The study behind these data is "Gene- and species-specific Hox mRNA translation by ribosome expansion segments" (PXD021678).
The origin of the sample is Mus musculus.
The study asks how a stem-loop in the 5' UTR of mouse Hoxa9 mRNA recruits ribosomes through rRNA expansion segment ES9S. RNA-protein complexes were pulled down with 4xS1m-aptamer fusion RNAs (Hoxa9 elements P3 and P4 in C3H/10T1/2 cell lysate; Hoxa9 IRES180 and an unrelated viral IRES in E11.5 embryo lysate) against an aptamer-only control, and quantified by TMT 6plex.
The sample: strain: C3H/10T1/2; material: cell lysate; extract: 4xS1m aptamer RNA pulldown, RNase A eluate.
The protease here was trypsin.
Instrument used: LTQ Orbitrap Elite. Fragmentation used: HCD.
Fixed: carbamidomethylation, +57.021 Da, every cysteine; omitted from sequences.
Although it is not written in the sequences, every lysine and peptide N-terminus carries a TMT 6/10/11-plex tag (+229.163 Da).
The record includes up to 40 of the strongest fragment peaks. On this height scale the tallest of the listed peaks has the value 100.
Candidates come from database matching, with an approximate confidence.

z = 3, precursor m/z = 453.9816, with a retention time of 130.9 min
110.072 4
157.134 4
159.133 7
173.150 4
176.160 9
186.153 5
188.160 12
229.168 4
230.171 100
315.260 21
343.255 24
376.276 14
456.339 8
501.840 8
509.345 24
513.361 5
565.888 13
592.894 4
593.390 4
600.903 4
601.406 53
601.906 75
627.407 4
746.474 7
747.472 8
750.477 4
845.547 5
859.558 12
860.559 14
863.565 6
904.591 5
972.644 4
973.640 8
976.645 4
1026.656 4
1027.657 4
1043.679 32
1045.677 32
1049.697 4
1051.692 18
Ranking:
1. LVAKGGK (highly likely, 85%)
2. another sequence or form (less likely, 15%)
Modifications: only the fixed ones | Calculated mass: 1358.9218 Da | Error: +0.9 ppm | Cleavages seen: 3 of 6 | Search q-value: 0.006 | Measured neutral mass: 1358.923 Da
What each peak is:
110.072 4 ?
157.134 4 ?
159.133 7 ?
173.150 4 ?
176.160 9 ?
186.153 5 ?
188.160 12 ?
229.168 4 ?
230.171 100 cleaved tag
315.260 21 a1+
343.255 24 b1+
376.276 14 y1+
456.339 8 ?
501.840 8 ?
509.345 24 y6++
513.361 5 b3+
565.888 13 ?
592.894 4 ?
593.390 4 ?
600.903 4 ?
601.406 53 ?
601.906 75 ?
627.407 4 ?
746.474 7 ?
747.472 8 ?
750.477 4 ?
845.547 5 ?
859.558 12 ?
860.559 14 ?
863.565 6 ?
904.591 5 ?
972.644 4 ?
973.640 8 ?
976.645 4 ?
1026.656 4 ?
1027.657 4 ?
1043.679 32 ?
1045.677 32 ?
1049.697 4 ?
1051.692 18 ?